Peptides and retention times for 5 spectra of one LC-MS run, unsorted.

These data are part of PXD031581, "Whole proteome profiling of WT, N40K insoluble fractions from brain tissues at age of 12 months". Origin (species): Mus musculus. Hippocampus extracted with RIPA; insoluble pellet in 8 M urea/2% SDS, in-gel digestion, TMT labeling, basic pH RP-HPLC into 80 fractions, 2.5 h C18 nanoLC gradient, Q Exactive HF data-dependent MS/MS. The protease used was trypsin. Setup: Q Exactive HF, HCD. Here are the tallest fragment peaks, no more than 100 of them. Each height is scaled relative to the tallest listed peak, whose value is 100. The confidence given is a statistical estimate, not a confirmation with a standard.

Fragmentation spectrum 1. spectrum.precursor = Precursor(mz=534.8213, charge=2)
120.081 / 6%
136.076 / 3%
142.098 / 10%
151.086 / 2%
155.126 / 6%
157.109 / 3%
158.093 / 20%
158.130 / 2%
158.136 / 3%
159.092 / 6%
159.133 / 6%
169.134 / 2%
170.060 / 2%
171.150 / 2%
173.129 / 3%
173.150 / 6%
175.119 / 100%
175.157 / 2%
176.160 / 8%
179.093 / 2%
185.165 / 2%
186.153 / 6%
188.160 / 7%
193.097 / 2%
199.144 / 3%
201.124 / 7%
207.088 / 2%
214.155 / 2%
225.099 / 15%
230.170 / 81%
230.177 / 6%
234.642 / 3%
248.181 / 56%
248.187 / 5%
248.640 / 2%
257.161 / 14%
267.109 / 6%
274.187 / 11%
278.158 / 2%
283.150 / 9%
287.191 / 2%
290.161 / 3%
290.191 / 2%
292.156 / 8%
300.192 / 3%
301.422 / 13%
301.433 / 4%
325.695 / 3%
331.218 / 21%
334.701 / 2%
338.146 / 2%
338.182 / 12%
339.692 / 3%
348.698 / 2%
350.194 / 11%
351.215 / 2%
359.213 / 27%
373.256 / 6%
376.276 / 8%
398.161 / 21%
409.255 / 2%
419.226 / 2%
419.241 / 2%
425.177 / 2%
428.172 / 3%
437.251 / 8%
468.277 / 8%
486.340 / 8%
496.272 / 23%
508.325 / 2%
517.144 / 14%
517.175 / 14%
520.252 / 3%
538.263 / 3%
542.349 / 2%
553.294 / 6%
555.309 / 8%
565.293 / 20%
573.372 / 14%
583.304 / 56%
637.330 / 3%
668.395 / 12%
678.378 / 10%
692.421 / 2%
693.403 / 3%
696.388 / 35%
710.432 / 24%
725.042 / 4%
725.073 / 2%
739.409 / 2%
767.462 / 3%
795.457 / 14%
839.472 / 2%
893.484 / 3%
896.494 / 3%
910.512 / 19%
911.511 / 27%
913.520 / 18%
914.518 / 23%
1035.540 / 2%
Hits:
1) [TMT6plex]-EHSLVVR	near certain
Matched peaks:
m/z 157.109: y1-H2O
m/z 158.093: y1-NH3
m/z 171.150: int. VV-CO
m/z 173.129: int. SL-CO
m/z 175.119: y1
m/z 199.144: int. VV
m/z 201.124: int. SL
m/z 207.088: int. HS-H2O
m/z 225.099: int. HS
m/z 230.170: tag ion
m/z 257.161: y2-NH3
m/z 274.187: y2
m/z 287.191: y5²⁺
m/z 300.192: int. SLV
m/z 331.218: a1
m/z 338.182: int. HSL
m/z 339.692: b4-H2O²⁺
m/z 348.698: b4²⁺
m/z 359.213: b1
m/z 373.256: y3
m/z 437.251: int. HSLV
m/z 468.277: a2
m/z 486.340: y4
m/z 496.272: b2
m/z 555.309: a3
m/z 565.293: b3-H2O
m/z 573.372: y5
m/z 583.304: b3
m/z 668.395: a4
m/z 678.378: b4-H2O
m/z 692.421: y6-H2O
m/z 693.403: y6-NH3
m/z 696.388: b4
m/z 710.432: y6
m/z 767.462: a5
m/z 795.457: b5
Eluted at 20.4 min

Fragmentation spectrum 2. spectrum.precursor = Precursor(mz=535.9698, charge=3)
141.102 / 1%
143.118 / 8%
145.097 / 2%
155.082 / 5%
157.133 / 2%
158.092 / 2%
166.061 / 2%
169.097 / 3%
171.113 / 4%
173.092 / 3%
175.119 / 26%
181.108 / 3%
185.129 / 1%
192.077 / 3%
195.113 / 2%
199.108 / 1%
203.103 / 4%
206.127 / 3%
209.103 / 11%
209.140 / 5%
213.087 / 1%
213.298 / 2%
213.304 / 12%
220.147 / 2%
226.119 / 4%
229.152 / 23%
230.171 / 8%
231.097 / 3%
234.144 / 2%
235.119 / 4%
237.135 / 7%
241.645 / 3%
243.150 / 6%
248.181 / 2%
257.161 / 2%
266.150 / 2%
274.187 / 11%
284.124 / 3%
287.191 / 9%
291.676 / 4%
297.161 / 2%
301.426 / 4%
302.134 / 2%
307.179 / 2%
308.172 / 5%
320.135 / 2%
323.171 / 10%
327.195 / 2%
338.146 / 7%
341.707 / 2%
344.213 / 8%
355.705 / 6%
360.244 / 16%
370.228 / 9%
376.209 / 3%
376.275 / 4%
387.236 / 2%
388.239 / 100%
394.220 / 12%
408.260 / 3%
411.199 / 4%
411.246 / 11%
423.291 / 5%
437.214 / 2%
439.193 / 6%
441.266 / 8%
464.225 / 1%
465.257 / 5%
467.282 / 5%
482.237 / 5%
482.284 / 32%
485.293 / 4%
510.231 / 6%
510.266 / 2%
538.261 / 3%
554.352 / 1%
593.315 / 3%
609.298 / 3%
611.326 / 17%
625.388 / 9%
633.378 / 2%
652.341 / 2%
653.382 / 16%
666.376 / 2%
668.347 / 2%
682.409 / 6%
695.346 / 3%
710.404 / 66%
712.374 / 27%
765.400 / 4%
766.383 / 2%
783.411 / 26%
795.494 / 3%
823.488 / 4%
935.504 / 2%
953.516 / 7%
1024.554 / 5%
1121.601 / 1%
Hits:
1) [TMT6plex]-GTPPAGLATEAHVR	near certain
Matched peaks:
m/z 141.102: int. PA-CO
m/z 143.118: int. GL-CO
m/z 145.097: int. AT-CO
m/z 155.082: int. AT-H2O
m/z 157.133: int. LA-CO
m/z 158.092: y1-NH3
m/z 169.097: int. PA
m/z 171.113: int. GL
m/z 173.092: int. AT
m/z 175.119: y1
m/z 181.108: int. AH-CO
m/z 185.129: int. LA
m/z 195.113: int. PP
m/z 199.108: int. TP
m/z 203.103: int. TE-CO
m/z 206.127: y3²⁺
m/z 209.103: int. AH
m/z 209.140: int. HV-CO
m/z 213.087: int. TE-H2O
m/z 226.119: int. PAG
m/z 230.171: tag ion
m/z 231.097: int. TE
m/z 237.135: int. HV
m/z 241.645: y4²⁺
m/z 257.161: y2-NH3
m/z 266.150: int. PPA
m/z 274.187: y2
m/z 284.124: int. ATE-H2O
m/z 287.191: b1
m/z 297.161: y5-H2O²⁺
m/z 302.134: int. ATE
m/z 308.172: int. AHV
m/z 320.135: int. EAH-H2O
m/z 323.171: int. PPAG
m/z 338.146: int. EAH
m/z 360.244: a2
m/z 370.228: b2-H2O
m/z 388.239: b2
m/z 394.220: y3-NH3
m/z 411.246: y3
m/z 437.214: int. EAHV
m/z 439.193: int. TEAH
m/z 465.257: y4-NH3
m/z 467.282: b3-H2O
m/z 482.284: y4
m/z 485.293: b3
m/z 593.315: y5-H2O
m/z 611.326: y5
m/z 625.388: a5
m/z 653.382: b5
m/z 682.409: a6
m/z 695.346: y6-NH3
m/z 710.404: b6
m/z 712.374: y6
m/z 765.400: y7-H2O
m/z 766.383: y7-NH3
m/z 783.411: y7
m/z 795.494: a7
m/z 823.488: b7
m/z 935.504: y9-H2O
m/z 953.516: y9
m/z 1024.554: y10
m/z 1121.601: y11
Eluted at 32.4 min

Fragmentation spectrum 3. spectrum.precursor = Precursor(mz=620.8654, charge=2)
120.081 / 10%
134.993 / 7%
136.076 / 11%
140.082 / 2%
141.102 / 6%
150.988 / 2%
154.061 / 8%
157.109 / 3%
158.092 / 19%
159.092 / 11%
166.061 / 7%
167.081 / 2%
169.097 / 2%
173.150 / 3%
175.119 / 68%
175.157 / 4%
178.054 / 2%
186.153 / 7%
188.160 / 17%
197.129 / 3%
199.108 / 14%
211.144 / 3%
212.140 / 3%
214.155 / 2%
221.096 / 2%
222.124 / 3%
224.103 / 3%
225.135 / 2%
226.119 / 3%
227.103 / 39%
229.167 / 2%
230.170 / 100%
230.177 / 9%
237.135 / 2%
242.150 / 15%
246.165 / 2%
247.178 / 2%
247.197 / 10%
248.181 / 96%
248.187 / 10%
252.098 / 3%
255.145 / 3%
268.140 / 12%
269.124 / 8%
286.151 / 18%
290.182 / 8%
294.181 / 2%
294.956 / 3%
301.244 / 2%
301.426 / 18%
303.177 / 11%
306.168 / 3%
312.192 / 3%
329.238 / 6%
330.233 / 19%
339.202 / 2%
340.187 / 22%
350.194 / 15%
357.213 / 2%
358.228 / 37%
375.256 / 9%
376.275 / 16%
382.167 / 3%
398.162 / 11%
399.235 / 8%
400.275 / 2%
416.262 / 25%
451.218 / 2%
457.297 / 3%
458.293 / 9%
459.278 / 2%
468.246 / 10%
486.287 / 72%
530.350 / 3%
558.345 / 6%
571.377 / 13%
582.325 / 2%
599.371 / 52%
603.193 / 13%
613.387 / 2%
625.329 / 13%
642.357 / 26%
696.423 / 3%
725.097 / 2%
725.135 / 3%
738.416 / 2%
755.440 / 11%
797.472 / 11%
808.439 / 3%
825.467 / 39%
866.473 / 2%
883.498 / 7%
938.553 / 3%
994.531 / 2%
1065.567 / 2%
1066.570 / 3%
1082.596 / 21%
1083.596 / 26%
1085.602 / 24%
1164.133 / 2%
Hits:
1) [TMT6plex]-QQLPEIQR	near certain
Matched peaks:
m/z 157.109: y1-H2O
m/z 158.092: y1-NH3
m/z 175.119: y1
m/z 230.170: tag ion
m/z 286.151: y2-NH3
m/z 303.177: y2
m/z 330.233: a1
m/z 339.202: int. QLP
m/z 340.187: int. LPE
m/z 358.228: b1
m/z 399.235: y3-NH3
m/z 416.262: y3
m/z 458.293: a2
m/z 468.246: int. QLPE
m/z 486.287: b2
m/z 571.377: a3
m/z 599.371: b3
m/z 625.329: y5-NH3
m/z 642.357: y5
m/z 696.423: b4
m/z 738.416: y6-NH3
m/z 755.440: y6
m/z 797.472: a5
m/z 808.439: b5-NH3
m/z 825.467: b5
m/z 866.473: y7-NH3
m/z 883.498: y7
m/z 938.553: b6
Eluted at 33.6 min

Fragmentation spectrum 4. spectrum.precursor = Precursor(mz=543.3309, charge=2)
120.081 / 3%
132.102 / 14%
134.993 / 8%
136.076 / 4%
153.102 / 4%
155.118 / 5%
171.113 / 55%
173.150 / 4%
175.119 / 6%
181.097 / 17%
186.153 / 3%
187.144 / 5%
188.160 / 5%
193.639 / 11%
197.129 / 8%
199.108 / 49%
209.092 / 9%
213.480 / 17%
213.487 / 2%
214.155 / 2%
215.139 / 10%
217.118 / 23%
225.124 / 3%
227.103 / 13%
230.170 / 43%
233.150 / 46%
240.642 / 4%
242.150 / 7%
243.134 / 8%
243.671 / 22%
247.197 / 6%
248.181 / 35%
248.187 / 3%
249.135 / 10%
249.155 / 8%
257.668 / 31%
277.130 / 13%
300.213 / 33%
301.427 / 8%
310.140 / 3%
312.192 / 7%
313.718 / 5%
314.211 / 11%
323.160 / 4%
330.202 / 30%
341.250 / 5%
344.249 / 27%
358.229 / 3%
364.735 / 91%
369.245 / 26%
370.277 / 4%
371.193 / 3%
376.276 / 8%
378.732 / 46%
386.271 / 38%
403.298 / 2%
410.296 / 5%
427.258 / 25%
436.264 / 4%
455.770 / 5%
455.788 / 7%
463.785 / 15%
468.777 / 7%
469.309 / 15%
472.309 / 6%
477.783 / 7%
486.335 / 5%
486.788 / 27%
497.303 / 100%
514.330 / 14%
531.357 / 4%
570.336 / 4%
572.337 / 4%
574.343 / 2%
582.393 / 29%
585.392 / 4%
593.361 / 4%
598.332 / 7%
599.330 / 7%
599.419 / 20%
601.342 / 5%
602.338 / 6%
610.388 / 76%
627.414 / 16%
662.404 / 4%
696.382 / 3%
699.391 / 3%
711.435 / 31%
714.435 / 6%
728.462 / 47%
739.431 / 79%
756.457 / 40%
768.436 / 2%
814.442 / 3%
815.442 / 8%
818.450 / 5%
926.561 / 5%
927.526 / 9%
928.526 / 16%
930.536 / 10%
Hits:
1) [TMT6plex]-RQLEPTL	near certain
Matched peaks:
m/z 132.102: y1
m/z 215.139: y2-H2O
m/z 230.170: tag ion
m/z 233.150: y2
m/z 312.192: y3-H2O
m/z 330.202: y3
m/z 371.193: int. QLE
m/z 378.732: b4²⁺
m/z 386.271: b1
m/z 427.258: b5²⁺
m/z 468.777: b6-H2O²⁺
m/z 477.783: b6²⁺
m/z 486.335: a2
m/z 497.303: b2-NH3
m/z 514.330: b2
m/z 599.419: a3
m/z 610.388: b3-NH3
m/z 627.414: b3
m/z 728.462: a4
m/z 739.431: b4-NH3
m/z 756.457: b4
Eluted at 37.1 min

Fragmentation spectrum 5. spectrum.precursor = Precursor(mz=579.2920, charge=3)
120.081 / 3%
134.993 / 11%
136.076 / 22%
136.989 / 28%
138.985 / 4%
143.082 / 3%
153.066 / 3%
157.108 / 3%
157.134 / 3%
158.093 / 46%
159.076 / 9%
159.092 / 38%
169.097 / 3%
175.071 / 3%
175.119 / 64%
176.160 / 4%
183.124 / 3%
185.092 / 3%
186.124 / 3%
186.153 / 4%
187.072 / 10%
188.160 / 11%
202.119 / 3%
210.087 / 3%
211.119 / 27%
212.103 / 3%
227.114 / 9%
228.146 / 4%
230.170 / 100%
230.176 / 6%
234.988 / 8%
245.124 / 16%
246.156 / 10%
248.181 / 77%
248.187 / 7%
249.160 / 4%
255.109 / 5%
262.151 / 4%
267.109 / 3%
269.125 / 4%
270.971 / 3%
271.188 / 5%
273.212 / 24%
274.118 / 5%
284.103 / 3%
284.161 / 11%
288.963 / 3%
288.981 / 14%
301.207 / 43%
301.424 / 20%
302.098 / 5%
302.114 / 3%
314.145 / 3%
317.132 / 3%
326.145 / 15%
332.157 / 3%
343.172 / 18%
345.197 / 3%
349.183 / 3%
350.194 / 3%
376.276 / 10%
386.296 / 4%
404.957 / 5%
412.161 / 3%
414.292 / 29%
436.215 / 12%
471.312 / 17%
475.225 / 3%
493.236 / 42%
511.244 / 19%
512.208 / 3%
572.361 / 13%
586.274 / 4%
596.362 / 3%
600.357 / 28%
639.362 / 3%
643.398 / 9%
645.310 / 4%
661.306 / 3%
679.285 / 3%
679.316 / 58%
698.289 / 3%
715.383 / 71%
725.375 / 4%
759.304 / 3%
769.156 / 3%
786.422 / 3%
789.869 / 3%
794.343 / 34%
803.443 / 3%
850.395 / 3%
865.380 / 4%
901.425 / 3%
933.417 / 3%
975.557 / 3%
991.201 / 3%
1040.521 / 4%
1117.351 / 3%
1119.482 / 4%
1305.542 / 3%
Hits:
1) [TMT6plex]-ALGEDARDWGSSSR	near certain
Matched peaks:
m/z 157.108: y1-H2O
m/z 158.093: y1-NH3
m/z 159.076: int. GE-CO
m/z 159.092: immonium W
m/z 175.071: int. SS
m/z 175.119: y1
m/z 187.072: int. GE
m/z 228.146: int. AR
m/z 230.170: tag ion
m/z 245.124: y2-NH3
m/z 262.151: y2
m/z 273.212: a1
m/z 274.118: int. DW-CO
m/z 301.207: b1
m/z 302.098: int. GED
m/z 302.114: int. DW
m/z 332.157: y3-NH3
m/z 343.172: int. DAR
m/z 349.183: y3
m/z 386.296: a2
m/z 414.292: b2
m/z 436.215: y4
m/z 471.312: b3
m/z 475.225: y5-H2O
m/z 493.236: y5
m/z 511.244: y9²⁺
m/z 572.361: a4
m/z 600.357: b4
m/z 661.306: y6-H2O
m/z 679.316: y6
m/z 715.383: b5
m/z 786.422: b6
m/z 794.343: y7
m/z 933.417: y8-NH3
m/z 1040.521: b8-NH3
m/z 1119.482: y10-NH3
m/z 1305.542: y12-NH3
Eluted at 32.1 min